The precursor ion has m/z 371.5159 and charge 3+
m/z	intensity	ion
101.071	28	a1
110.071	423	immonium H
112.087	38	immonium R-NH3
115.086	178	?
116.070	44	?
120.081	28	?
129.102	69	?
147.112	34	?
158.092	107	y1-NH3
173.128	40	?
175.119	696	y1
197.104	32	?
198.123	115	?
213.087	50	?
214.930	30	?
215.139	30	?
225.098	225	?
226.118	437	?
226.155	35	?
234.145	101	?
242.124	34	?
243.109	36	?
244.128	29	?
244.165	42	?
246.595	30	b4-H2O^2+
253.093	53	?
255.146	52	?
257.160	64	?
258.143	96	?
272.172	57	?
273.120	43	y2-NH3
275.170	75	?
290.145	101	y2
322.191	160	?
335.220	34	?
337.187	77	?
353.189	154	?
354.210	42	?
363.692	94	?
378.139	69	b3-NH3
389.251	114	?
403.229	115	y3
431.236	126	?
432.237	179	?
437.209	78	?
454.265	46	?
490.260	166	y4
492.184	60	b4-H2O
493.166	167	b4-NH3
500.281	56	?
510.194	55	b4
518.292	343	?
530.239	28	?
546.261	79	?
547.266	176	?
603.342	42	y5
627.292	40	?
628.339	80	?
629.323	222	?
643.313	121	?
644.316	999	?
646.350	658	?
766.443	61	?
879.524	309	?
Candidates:
1. QEHDISLDR: 0.99
Formula: C45H73N15O18; Monoisotopic mass: 1111.5258 Da; Mass error: +0.1 ppm; Intensity explained: 25%; Cleavages seen: 5 of 8; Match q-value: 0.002

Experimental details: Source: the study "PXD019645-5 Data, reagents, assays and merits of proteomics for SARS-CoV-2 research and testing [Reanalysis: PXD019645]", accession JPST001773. Proteins were digested with trypsin. Which instrument? Orbitrap Fusion Lumos.